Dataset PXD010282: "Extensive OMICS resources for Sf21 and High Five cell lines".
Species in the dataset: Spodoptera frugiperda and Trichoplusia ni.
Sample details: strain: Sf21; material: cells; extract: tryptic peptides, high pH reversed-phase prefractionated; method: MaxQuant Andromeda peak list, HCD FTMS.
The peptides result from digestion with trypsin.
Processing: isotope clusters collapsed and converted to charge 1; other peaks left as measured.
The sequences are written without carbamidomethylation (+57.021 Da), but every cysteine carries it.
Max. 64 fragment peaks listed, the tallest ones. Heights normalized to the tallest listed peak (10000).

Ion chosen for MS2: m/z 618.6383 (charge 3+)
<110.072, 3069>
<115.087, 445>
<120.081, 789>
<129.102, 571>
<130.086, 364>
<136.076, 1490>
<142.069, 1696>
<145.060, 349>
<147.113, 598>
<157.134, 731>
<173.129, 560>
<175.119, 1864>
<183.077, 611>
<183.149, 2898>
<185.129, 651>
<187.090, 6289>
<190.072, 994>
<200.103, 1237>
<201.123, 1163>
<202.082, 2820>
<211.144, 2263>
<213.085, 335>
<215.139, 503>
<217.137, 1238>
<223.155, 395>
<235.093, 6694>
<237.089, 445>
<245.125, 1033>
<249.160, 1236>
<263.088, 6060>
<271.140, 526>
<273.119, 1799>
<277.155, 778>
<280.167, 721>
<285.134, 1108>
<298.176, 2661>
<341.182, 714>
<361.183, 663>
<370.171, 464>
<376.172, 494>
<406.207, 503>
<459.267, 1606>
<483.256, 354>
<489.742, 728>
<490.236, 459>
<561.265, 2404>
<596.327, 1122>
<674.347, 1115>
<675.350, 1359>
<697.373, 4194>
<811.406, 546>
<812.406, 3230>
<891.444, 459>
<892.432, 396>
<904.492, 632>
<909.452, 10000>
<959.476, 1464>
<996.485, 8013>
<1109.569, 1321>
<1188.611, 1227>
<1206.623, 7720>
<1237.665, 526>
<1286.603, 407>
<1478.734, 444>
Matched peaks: 110.07 -> imm(H) | 145.06 -> internal SG | 173.13 -> internal IS-CO | 175.12 -> y1+ | 183.15 -> internal PL-CO | 201.12 -> internal IS | 202.08 -> internal SGG | 211.14 -> internal PL | 213.09 -> internal PD | 235.09 -> a2+ | 263.09 -> b2+ | 273.12 -> internal SGGA | 280.17 -> internal PLS-H2O | 298.18 -> internal PLS | 376.17 -> b3+ | 459.27 -> y4+ | 489.74 -> y9-H2O++ | 490.24 -> y9-NH3++ | 596.33 -> y5+ | 697.37 -> y6+ | 812.41 -> y7+ | 891.44 -> y8-H2O+ | 892.43 -> y8-NH3+ | 909.45 -> y8+ | 996.49 -> y9+ | 1109.57 -> y10+ | 1188.61 -> y11-H2O+ | 1206.62 -> y11+ | 1478.73 -> y15+
Candidates:
1. MMISGGAPLSPDTHGQVR (prob. 0.99)
PTMs: none | Chemical formula: C77H128N24O25S2 | Theoretical neutral mass: 1852.8924 Da | Precursor error: +0.4 ppm | Bond coverage: 11 of 17 | Measured neutral mass: 1852.893 Da | Residues the ladder does not order: S4-A7, G15-V17